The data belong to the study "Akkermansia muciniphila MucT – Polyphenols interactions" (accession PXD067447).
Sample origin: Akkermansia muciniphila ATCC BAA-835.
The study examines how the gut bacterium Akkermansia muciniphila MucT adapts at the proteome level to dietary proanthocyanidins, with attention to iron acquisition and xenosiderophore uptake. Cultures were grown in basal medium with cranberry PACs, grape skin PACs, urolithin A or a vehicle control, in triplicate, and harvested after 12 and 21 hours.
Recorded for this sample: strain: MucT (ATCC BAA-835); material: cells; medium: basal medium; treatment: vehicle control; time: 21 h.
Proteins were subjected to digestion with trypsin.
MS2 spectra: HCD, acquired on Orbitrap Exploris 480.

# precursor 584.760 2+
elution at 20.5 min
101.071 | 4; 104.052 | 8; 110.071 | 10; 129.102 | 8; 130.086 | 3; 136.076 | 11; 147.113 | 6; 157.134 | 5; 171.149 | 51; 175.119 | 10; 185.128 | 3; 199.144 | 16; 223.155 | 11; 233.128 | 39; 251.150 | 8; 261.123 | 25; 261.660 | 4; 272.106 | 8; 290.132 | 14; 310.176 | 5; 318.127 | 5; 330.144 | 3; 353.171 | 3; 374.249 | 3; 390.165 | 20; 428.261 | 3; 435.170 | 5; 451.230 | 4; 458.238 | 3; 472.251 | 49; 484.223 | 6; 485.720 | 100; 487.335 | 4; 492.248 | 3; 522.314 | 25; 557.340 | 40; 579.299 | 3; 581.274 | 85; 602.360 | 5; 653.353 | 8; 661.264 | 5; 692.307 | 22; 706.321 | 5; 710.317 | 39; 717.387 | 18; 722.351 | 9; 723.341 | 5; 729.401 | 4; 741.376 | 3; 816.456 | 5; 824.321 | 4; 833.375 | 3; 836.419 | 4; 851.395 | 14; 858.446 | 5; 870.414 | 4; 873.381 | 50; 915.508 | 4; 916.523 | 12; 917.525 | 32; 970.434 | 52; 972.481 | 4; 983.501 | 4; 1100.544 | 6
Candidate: MWEGSC(pam)SIGK
Reliability: 35%
Observed mass: 1167.505 Da
Ion assignments: 851.395 (y8) | 290.132 (a2) | 722.351 (y7) | 104.052 (imm. M) | 129.102 (y1-H2O) | 147.113 (y1) | 318.127 (b2) | 353.171 (y7-NH3++) | 833.375 (y8-H2O) | 130.086 (y1-NH3)